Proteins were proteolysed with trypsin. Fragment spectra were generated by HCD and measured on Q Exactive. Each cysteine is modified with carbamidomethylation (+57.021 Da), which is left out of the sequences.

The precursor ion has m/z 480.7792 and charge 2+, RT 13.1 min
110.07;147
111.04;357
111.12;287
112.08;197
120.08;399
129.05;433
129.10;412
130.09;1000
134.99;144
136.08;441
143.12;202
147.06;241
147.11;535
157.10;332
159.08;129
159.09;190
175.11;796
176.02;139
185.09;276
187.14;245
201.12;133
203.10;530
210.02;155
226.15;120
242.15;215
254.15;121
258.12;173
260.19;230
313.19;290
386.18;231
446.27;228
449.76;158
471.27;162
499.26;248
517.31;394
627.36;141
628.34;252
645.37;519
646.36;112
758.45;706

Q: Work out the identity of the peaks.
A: 147.11 y1; 260.19 y2; 446.27 y3; 517.31 y4; 645.37 y5; 758.45 y6; 203.10 b2; 129.10 y1-H2O; 130.09 y1-NH3; 628.34 y5-NH3; 185.09 b2-H2O; 175.11 a2; 242.15 internal LQ; 258.12 internal AW; 313.19 internal LQA; 386.18 internal QAW; 499.26 internal LQAW; 159.09 immonium W

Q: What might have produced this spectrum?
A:
1. TTLQAWIK | 99%

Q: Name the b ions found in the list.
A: b2.